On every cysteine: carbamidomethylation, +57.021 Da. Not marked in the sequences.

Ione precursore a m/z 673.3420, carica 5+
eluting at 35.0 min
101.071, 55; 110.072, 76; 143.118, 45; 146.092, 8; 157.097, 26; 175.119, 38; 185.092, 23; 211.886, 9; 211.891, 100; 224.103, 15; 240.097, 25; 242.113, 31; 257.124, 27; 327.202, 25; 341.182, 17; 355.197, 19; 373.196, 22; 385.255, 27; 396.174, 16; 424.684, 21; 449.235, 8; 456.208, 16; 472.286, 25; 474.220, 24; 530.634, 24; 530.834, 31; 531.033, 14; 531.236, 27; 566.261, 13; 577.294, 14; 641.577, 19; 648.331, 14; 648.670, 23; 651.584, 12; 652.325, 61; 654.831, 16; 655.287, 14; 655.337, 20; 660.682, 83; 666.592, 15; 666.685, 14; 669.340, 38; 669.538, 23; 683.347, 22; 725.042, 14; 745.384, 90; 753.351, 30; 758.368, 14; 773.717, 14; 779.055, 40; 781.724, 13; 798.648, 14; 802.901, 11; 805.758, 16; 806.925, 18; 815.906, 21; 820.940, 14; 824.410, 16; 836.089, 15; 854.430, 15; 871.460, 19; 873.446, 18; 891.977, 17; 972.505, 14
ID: (ac)-LGGGEGGSHGVIQDLSILHQHVQQQPAQHHR
Probability correct: 90%
Modifications: acetylation on the N-terminus; Elemental formula: C143H224N50O45; Intensity explained: 28%; Bonds covered: 10 of 30; Source protein: Zinc finger protein 281 (ZNF281, Q9Y2X9); Location: 163-193; Species: Homo sapiens; Neutral mass: 3361.674 Da; Stretches of unproven order: L1-E5, G6-L15, S16-L18, H19-Q20, H21-Q24
Explained peaks:
y_1: 175.119
y_3: 449.235
y_4: 577.294
y_5: 648.331
y_6: 745.384
y_6++: 373.196
y_7: 873.446
y_11++: 683.347
y_13++: 815.906
y_16++: 972.505
y_16+++: 648.670
b_5: 456.208
int AQHH: 474.220
Imm-Q: 101.071
Imm-H: 110.072

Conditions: Organism of origin: Homo sapiens. Ions fragmented via HCD.